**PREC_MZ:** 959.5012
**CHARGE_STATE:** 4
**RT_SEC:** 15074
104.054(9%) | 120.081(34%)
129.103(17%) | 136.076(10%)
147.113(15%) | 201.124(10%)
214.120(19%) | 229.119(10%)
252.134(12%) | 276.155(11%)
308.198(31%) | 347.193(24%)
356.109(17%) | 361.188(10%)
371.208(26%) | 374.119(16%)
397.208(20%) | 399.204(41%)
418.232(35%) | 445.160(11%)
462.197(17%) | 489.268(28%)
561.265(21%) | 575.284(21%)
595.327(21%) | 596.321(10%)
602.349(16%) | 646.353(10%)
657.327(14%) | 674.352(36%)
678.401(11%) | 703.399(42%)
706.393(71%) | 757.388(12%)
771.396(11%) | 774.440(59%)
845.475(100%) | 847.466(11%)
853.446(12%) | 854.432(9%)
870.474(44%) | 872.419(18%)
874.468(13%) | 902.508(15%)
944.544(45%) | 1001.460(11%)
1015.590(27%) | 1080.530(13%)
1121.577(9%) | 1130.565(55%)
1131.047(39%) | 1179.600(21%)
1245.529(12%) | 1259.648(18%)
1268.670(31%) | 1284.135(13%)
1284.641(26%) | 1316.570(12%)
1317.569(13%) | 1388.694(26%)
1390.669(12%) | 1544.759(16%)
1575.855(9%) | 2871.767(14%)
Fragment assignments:
  147.113 y(1)+ +K
  276.155 y(2)+ +E
  347.193 y(3)+ +A
  418.232 y(4)+ +A
  489.268 y(5)+ +A
  602.349 y(6)+ +L
  703.399 y(7)+ +T
  774.440 y(8)+ +A
  845.475 y(9)+ +A
  944.544 y(10)+ +V
  1015.590 y(11)+ +A
  1259.648 y(13)+ +ED
  1388.694 y(14)+ +E
  1130.565 y(23)++
  1284.135 y(26)++ +PPI
  214.120 b(2)+ +VN
  361.188 b(3)+ +F
  561.265 b(5)+ +AE
  674.352 b(6)+ +L
  771.396 b(7)+ +P
  870.474 b(8)+ +V
  1268.670 b(12)+
  1575.855 b(15)+ +PPI
  129.103 y(1)-H2O+
  657.327 b(6)-NH3+
  853.446 b(8)-NH3+
  646.353 a(6)+
  201.124 int VE-CO
  229.119 int VE
  252.134 int PPG
  308.198 int PPI
  356.109 int EED-H2O
  374.119 int EED
  397.208 int PGLE
  399.204 int PPGF
  445.160 int EEDA
  462.197 int NFAE
  595.327 int PVPPGF
  104.054 immonium M
  120.081 immonium F
  1284.641 y(26)++ M+1
Call: VNFAELPVPPGFPPIPGLESTMGVEEDAVAATLAAAEK [99%]
Chemical formula: C174H272N40O55S
Precursor mass error: +8.3 ppm
Explained intensity: 72%
Bond coverage: 21 of 37
Source protein: Coiled-coil and C2 domain-containing protein 1B (CC2D1B, Q5T0F9)
Location: 434-471
Taxon: Homo sapiens
Measured neutral mass: 3833.976 Da
Residues the ladder does not order: V1-N2, A4-E5, P9-F12, P13-I15, P16-V24, E26-D27

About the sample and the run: The analysed material came from Homo sapiens. Experimental condition: material: cell line; strain: IGROV1CP. The digestion used trypsin. The experiment used HCD for fragmentation.